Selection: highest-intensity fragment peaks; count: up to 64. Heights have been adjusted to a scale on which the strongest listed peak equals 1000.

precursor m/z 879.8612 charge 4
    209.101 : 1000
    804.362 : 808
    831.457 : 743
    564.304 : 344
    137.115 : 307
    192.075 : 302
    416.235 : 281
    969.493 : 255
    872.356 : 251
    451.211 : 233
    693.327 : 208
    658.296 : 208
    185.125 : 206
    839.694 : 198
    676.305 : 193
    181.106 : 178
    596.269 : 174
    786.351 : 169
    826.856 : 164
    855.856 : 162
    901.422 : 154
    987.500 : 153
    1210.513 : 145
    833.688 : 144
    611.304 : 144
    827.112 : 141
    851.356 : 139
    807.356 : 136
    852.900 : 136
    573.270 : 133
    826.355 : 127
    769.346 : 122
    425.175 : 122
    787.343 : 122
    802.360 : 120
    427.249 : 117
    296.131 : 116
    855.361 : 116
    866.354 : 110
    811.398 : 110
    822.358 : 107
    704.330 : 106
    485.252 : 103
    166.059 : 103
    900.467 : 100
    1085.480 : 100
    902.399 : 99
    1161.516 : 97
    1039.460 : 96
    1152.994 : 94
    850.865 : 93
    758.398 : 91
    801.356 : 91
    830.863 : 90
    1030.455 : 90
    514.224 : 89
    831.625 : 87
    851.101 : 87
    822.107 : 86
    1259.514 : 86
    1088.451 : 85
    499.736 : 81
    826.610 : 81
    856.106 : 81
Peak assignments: 185.125 -> y1 +R[Label:13C(6)15N(4)] | 427.249 -> y3 +LE | 564.304 -> y4 +H | 831.457 -> y7 +PGI | 416.235 -> y7(2+) | 1085.480 -> y9 +SS[Phospho] | 611.304 -> y10(2+) +K[Label:13C(6)15N(2)] | 704.330 -> y12(2+) +AD | 209.101 -> b2 +AH | 296.131 -> b3 +S | 425.175 -> b4 +E | 676.305 -> b6 +K[Label:13C(6)15N(2)]D | 804.362 -> b7 +Q | 901.422 -> b8 +P | 451.211 -> b8(2+) | 499.736 -> b9(2+) +P | 573.270 -> b10(2+) +F | 987.500 -> y9-H3PO4 | 852.900 -> y15-H3PO4(2+) | 1259.514 -> y22-H3PO4(2+) | 658.296 -> b6-H2O | 786.351 -> b7-H2O | 787.343 -> b7-NH3 | 181.106 -> a2 | 855.361 -> parent-H3PO4(4+) | 514.224 -> int PPFGD
First choice: AHSEK[Label:13C(6)15N(2)]DQPPFGDS[Phospho]DDS[Phospho]VEADK[Label:13C(6)15N(2)]SS[Phospho]PGIHLER[Label:13C(6)15N(4)]
Probability: 0.95
Close rivals: -
Formula: C118[13C]18H211N32[15N]8O62P3
Monoisotopic mass: 3515.4167 Da
Explained intensity: 55%
From protein: Mediator of DNA damage checkpoint protein 1 (MDC1, Q14676)
Protein's organism: Homo sapiens

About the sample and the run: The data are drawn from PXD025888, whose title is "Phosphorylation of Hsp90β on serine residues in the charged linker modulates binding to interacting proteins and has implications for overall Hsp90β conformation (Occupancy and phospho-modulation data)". The biological source of the sample is Homo sapiens. Which instrument? Orbitrap Fusion.